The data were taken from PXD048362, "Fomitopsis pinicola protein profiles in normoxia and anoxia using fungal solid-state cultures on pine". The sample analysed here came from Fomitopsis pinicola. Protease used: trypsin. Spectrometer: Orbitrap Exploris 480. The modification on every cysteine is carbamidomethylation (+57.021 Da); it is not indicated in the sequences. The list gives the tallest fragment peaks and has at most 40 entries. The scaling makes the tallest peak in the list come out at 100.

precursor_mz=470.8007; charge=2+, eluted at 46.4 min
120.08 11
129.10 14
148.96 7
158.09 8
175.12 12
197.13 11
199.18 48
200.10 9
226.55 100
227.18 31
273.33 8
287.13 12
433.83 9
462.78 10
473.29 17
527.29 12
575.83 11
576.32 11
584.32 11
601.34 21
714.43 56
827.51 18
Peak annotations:
175.12 y1 +R
473.29 y4 +QIG
601.34 y5 +Q
714.43 y6 +L
827.51 y7 +L
227.18 b2 +IL
158.09 y1-NH3
584.32 y5-NH3
199.18 a2
Peptide candidates: {"ILLQQIGR": "firm, 99%"}
Formula: C42H77N13O11; Mass error: +0.3 ppm; Bonds covered: 5 of 7